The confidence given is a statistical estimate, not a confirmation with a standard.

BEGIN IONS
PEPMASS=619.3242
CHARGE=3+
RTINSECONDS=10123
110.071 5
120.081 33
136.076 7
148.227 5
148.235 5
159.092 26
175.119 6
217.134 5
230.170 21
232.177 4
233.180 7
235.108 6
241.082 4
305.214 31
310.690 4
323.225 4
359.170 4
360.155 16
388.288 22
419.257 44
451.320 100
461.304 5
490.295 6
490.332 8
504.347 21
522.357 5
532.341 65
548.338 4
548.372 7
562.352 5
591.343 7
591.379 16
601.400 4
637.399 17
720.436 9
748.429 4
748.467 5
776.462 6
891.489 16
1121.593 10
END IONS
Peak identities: {"451.320": "y1 +K[+304.2071]", "637.399": "y2 +W", "419.257": "b1 +[+304.2071]-N", "532.341": "b2 +L", "776.462": "b4 +PF", "891.489": "b5 +D", "310.690": "y2-17^2+", "720.436": "y3-98", "1121.593": "b7-98", "504.347": "a2", "601.400": "a3", "748.467": "a4", "360.155": "internal-PFD", "120.081": "imm F", "159.092": "imm W", "305.214": "intact tag"}
Candidate: [+304.2071]-NLPFDFT[+79.9663]WK[+304.2071]
Estimated probability: 99%
Competing matches: none
Calculated monoisotopic mass: 1854.9567 Da
Intensity explained: 70%
Cleavages seen: 6 of 8
Source protein: Heterogeneous nuclear ribonucleoprotein M (HNRNPM, P52272)
Neutral mass: 1854.951 Da
Order taken from the database: P3-F4, F6-T7

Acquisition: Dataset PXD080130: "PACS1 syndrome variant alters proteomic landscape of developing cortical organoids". Sample: Homo sapiens. The peptides result from digestion with trypsin. Acquisition details: instrument Orbitrap Fusion Lumos, fragmentation HCD.